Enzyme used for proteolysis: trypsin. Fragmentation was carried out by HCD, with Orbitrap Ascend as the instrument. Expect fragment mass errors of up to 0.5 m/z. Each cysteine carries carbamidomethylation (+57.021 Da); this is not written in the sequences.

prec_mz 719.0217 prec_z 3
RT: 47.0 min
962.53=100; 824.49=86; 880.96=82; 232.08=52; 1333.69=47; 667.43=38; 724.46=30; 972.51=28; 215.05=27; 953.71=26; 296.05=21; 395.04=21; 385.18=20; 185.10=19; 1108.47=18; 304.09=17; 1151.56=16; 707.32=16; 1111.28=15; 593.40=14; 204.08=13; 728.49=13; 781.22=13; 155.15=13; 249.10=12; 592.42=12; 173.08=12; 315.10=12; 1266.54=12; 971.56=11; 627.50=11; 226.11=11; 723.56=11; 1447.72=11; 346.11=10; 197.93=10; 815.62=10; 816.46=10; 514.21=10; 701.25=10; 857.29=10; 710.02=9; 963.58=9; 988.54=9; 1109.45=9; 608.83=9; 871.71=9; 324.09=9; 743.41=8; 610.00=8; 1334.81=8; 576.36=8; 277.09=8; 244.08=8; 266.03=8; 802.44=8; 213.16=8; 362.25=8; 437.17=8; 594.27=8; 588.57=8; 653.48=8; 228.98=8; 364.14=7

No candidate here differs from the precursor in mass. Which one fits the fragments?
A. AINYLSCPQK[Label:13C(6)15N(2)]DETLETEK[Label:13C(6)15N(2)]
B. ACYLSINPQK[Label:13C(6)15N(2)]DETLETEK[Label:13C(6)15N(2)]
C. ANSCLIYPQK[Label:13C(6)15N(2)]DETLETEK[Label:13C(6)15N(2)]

Option B: ACYLSINPQK[Label:13C(6)15N(2)]DETLETEK[Label:13C(6)15N(2)].

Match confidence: 99%
What each peak is: y1 +K[Label:13C(6)15N(2)] 155.15; y3 +TE 385.18; y4 +E 514.21; y6 +TL 728.49; y8 +DE 972.51; y9 +K[Label:13C(6)15N(2)] 1108.47; y11 +PQ 1333.69; y11(2+) 667.43; y12 +N 1447.72; y12(2+) 724.46; y13(2+) +I 781.22; y14(2+) +S 824.49; y15(2+) +L 880.96; y16(2+) +Y 962.53; b2 +AC 232.08; b3 +Y 395.04; b10(2+) 592.42; y14-H2O(2+) 815.62; a2 204.08; y9 M+1 1109.45; y11 M+1 1334.81